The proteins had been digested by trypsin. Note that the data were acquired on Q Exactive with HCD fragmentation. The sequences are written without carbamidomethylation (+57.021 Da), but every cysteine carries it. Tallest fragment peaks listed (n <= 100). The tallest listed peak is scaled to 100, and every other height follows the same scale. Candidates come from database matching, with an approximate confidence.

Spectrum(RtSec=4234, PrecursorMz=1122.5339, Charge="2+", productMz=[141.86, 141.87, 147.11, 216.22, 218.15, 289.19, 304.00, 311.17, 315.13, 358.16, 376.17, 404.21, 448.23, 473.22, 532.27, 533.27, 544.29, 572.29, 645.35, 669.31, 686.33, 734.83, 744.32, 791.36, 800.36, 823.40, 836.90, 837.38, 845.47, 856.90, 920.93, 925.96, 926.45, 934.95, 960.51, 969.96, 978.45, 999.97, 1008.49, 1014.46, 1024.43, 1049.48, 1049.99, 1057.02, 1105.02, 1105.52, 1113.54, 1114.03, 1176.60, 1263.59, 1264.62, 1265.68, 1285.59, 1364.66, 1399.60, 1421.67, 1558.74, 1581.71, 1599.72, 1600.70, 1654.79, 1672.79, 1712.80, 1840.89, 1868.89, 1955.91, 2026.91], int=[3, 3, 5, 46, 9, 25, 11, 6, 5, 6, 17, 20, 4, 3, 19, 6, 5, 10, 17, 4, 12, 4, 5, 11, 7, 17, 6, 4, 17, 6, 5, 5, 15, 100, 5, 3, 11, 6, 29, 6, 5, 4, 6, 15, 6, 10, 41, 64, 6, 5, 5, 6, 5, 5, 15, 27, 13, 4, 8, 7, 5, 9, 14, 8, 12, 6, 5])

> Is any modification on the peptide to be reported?
No, nothing to report.

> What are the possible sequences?
MPFPVNHGTSSEDSLLQDAAK, 0.99

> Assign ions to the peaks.
147.11,y1
218.15,y2
289.19,y3
311.17,int(PVN)
315.13,int(QDA)
358.16,b3-H2O
376.17,b3
404.21,y4
448.23,int(PVNH)
473.22,b4
532.27,y5
544.29,a5
572.29,b5
645.35,y6
669.31,b6-NH3
686.33,b6
791.36,b15-H2O++
800.36,b15++
823.40,b7
836.90,y16++
845.47,y8
856.90,b16++
920.93,b17++
925.96,y18-H2O++
926.45,y18-NH3++
934.95,y18++
960.51,y9
978.45,b18++
999.97,y19-NH3++
1008.49,y19++
1049.48,b20++
1049.99,b20++ 13C
1057.02,y20++
1113.54,precursor-H2O++
1114.03,precursor-NH3++
1176.60,y11
1263.59,y12
1364.66,y13
1399.60,b13
1421.67,y14
1558.74,y15
1581.71,b15-H2O
1599.72,b15
1654.79,y16-H2O
1672.79,y16
1712.80,b16
1868.89,y18
1955.91,b18
2026.91,b19

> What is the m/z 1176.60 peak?
The signal at m/z 1176.60 corresponds to y11, namely the last 11 residues (SEDSLLQDAAK), charge 1+.